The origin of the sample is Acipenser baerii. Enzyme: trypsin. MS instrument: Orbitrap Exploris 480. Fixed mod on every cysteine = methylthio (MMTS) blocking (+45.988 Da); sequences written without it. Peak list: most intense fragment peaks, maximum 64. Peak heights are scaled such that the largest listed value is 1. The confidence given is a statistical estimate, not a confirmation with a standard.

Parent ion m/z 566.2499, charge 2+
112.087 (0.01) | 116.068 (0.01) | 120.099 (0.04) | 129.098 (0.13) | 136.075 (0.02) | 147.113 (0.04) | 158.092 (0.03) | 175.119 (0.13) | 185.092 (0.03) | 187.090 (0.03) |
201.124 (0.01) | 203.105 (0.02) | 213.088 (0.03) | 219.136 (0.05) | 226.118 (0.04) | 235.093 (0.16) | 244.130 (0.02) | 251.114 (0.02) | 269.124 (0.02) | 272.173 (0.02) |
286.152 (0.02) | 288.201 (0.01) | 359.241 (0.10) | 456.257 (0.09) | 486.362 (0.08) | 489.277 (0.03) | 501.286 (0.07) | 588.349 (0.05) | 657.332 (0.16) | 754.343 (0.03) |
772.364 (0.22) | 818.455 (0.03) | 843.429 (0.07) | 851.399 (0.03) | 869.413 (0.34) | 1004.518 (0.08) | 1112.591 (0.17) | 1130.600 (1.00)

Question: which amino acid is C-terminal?
Arginine (R)

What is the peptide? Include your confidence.
CLPDSNPSPR [0.99]

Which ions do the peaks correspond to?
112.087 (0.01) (immonium R-NH3) | 116.068 (0.01) (none) | 120.099 (0.04) (none) | 129.098 (0.13) (none) | 136.075 (0.02) (none) | 147.113 (0.04) (none) | 158.092 (0.03) (y1-NH3) | 175.119 (0.13) (y1) | 185.092 (0.03) (none) | 187.090 (0.03) (none) |
201.124 (0.01) (none) | 203.105 (0.02) (none) | 213.088 (0.03) (none) | 219.136 (0.05) (none) | 226.118 (0.04) (none) | 235.093 (0.16) (a2) | 244.130 (0.02) (none) | 251.114 (0.02) (none) | 269.124 (0.02) (none) | 272.173 (0.02) (y2) |
286.152 (0.02) (none) | 288.201 (0.01) (none) | 359.241 (0.10) (none) | 456.257 (0.09) (y4) | 486.362 (0.08) (none) | 489.277 (0.03) (none) | 501.286 (0.07) (none) | 588.349 (0.05) (none) | 657.332 (0.16) (y6) | 754.343 (0.03) (y7-H2O) |
772.364 (0.22) (y7) | 818.455 (0.03) (none) | 843.429 (0.07) (none) | 851.399 (0.03) (y8-H2O) | 869.413 (0.34) (y8) | 1004.518 (0.08) (none) | 1112.591 (0.17) (none) | 1130.600 (1.00) (none)

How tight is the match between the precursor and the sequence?
We calculate m/z 566.2497, so the error is +0.3 ppm.

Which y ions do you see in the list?
y1, y2, y4, y6, y7 and y8.

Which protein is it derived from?
Zona pellucida sperm-binding protein 4-like (Zp4, A0AAD8CQM3, Acipenser oxyrinchus), residues 456 to 465.